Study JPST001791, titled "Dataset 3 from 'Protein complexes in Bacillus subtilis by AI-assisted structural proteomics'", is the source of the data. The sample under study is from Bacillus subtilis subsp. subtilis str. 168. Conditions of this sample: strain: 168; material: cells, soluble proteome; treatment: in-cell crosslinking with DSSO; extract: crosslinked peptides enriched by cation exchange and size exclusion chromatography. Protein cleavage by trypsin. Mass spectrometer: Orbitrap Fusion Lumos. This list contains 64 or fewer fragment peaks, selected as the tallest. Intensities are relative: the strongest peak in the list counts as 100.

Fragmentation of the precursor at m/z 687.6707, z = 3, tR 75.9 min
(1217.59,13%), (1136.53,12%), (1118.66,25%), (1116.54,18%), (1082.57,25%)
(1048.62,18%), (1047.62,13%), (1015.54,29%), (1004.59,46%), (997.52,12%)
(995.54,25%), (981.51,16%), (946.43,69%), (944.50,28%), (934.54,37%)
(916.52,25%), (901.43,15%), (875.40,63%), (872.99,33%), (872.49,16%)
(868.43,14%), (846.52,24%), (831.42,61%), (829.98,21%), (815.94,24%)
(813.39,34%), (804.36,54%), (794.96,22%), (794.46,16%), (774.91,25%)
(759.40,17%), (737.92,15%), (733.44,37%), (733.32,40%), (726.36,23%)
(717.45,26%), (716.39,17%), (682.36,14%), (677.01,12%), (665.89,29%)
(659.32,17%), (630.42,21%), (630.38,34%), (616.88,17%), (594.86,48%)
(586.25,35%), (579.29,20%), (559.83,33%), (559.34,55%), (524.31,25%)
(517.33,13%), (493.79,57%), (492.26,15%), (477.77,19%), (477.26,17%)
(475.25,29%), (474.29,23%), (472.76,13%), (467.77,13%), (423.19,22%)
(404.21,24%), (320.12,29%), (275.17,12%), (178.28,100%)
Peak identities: 492.26 [y4]; 579.29 [y5 +S]; 726.36 [y6 +F]; 813.39 [y7 +S]; 997.52 [y9 +AL]; 901.43 [b9]
Best candidate: QVSGESEALYALSFSGM(+15.99)IR - 90%
Mods: oxidation on M17; Monoisotopic mass: 2059.9885 Da; Mass error: +0.9 ppm; Explained intensity: 7%; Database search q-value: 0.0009; From protein: Surfactin synthase subunit 2 (srfAB, Q04747); Precursor neutral mass: 2059.990 Da; Order not shown by the fragments: Q1-L9, A11-L12, G16-R19